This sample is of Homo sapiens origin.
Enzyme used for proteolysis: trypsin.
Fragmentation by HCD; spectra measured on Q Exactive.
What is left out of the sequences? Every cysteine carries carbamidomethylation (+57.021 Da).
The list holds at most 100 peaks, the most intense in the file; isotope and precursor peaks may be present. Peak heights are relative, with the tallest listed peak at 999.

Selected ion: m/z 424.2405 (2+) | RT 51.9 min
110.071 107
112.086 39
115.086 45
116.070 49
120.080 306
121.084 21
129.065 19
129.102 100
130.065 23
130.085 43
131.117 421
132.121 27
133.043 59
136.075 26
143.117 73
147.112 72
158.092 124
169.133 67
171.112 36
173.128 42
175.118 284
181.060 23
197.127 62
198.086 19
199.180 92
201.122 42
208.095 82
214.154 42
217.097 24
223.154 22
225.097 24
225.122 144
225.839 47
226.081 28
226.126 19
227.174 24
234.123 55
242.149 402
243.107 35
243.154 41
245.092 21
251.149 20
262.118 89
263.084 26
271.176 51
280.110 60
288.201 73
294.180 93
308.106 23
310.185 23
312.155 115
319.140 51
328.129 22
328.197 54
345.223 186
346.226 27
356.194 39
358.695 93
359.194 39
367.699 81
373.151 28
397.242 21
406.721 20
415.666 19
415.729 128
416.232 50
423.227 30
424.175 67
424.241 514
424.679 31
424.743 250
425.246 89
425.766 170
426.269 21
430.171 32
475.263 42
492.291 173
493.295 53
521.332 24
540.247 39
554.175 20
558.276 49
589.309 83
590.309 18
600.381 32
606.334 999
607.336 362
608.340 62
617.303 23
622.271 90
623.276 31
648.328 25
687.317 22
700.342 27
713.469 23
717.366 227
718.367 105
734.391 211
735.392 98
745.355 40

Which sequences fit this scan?
LQNFGLR - 0.99

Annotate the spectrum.
y1 (175.118), y2 (288.201), y3 (345.223), y4 (492.291), y5 (606.334), y6 (734.391), y6++ (367.699), b2 (242.149), b3 (356.194), y1-NH3 (158.092), y2-NH3 (271.176), y4-NH3 (475.263), y5-NH3 (589.309), y6-NH3 (717.366), b2-NH3 (225.122), a2 (214.154), a3 (328.197), parent-NH3++ (415.729), parent++ (424.241), int(GL-CO) (143.117), int(GL) (171.112), int(NF-CO) (234.123), int(QN) (243.107), int(NF) (262.118), int(NFG) (319.140), imm. R-NH3 (112.086), imm. F (120.080), imm. F 13C (121.084), b2-NH3 13C (226.126), b2 13C (243.154), y3 13C (346.226), parent-NH3++ 13C (416.232), parent++ 13C (424.743), parent++ 13C2 (425.246), y4 13C (493.295), y5-NH3 13C (590.309), y5 13C (607.336), y5 13C2 (608.340), y6-NH3 13C (718.367), y6 13C (735.392)

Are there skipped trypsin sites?
There are none.